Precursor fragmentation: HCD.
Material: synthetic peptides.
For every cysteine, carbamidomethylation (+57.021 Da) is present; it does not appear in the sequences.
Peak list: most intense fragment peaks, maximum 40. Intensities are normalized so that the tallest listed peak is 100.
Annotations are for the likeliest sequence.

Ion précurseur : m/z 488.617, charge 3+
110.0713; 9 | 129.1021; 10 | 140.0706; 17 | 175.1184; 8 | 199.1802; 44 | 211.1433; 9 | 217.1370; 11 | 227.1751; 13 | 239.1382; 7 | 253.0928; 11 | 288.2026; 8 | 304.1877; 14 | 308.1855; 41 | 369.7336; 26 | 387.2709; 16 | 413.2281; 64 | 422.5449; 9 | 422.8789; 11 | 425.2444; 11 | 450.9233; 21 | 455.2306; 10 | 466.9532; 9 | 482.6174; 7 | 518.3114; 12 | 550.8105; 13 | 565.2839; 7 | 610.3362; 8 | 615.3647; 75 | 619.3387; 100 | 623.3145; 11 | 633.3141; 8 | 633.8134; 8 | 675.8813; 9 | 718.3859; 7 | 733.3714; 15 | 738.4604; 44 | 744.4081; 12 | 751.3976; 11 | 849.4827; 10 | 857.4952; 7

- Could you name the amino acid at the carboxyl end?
  Arginine, i.e. R.

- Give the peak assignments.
  175.1184 [y1 +R], 288.2026 [y2 +L], 387.2709 [y3 +V], 518.3114 [y4 +M], 615.3647 [y5 +P], 308.1855 [y5 2+], 744.4081 [y6 +E], 857.4952 [y7 +I], 550.8105 [y9 2+ +DK], 619.3387 [y10 2+ +H], 413.2281 [y10 3+], 675.8813 [y11 2+ +I], 450.9233 [y11 3+], 227.1751 [b2 +LI], 849.4827 [b7], 425.2444 [b7 2+], 610.3362 [y10-H2O 2+], 199.1802 [a2], 482.6174 [prec-H2O 3+], 253.0928 [int. HD], 110.0713 [H immonium]

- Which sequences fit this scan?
  LIHDKIEPMVLR (prob. 0.99)